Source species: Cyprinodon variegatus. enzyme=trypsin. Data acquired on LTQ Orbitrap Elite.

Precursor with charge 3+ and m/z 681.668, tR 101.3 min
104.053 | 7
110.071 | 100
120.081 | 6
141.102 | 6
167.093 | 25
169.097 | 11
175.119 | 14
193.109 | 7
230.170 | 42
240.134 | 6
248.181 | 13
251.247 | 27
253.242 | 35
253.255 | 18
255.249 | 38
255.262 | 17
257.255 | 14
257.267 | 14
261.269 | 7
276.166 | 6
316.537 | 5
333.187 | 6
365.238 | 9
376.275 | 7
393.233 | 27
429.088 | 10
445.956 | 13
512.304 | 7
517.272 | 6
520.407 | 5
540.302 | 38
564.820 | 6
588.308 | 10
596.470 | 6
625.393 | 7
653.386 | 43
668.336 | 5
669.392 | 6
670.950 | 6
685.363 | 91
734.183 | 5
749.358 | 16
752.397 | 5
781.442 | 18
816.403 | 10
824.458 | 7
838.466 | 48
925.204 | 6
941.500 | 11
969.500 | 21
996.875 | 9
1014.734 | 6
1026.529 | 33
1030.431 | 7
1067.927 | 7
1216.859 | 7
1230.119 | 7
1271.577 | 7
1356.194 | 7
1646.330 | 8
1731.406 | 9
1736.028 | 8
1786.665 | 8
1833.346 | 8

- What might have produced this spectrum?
  [+229.1629]-YFIQGMGHMPAASM[+15.9949]TR
Probability correct: 98%
Other possibilities: -

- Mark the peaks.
  110.071 = immonium H, 685.363 = y7-CH4SO+, 838.466 = b5+, 653.386 = b3+, 230.170 = cleaved tag, 540.302 = b2+, 1026.529 = b7+, 393.233 = b1+, 969.500 = b6+, 781.442 = b4+, 749.358 = y7+, 175.119 = y1+, 169.097 = internal PA, 816.403 = y8-CH4SO+, 588.308 = y6-CH4SO+, 365.238 = a1+, 625.393 = a3+, 104.053 = immonium M, 512.304 = a2+, 141.102 = internal PA-CO, 120.081 = immonium F, 276.166 = y2+, 517.272 = y5-CH4SO+, 240.134 = internal PAA

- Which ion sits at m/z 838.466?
  m/z: 838.466 | Ion: b5+ | Description: the first 5 residues (YFIQG), charge 1+

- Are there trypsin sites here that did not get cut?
  There are none.

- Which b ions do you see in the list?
  b1, b2, b3, b4, b5, b6 and b7.

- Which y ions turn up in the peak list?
  y1, y2 and y7.